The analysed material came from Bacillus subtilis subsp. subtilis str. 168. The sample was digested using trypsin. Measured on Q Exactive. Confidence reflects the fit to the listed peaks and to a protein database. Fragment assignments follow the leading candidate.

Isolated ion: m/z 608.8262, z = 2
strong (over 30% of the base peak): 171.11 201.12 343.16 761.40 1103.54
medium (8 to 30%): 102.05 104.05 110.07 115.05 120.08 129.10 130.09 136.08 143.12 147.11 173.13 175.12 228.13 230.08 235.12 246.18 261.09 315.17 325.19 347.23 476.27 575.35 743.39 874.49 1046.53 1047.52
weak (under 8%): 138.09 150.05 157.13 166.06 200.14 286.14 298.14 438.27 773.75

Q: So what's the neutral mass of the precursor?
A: By the relation M = (m/z − 1.00728) × 2, M is 1215.638 Da.

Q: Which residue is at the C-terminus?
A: The residue is lysine (K).

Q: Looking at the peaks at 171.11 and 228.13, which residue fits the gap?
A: Subtraction gives 57.02, which matches the residue mass of glycine (G) (57.02).

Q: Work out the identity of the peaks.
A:
imm(E)	102.05
internal GG	115.05
y1-H2O	129.10
y1-NH3	130.09
a2	143.12
y1	147.11
b2	171.11
internal TV-CO	173.13
a3	200.14
internal TV	201.12
b3	228.13
internal GGD	230.08
y2	246.18
a4	315.17
b4	343.16
y3	347.23
y4	476.27
y5	575.35
y7-H2O	743.39
y7	761.40
y8	874.49
y10	1046.53
y11	1103.54

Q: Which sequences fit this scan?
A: LGGDIGEVETVK - 0.99

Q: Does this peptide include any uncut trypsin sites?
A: It has none.

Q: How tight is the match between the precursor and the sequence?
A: With a calculated m/z of 608.8246, the error comes to +2.6 ppm.

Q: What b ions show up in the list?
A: b2, b3 and b4.

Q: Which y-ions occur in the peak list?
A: y1, y2, y3, y4, y5, y7, y8, y10 and y11.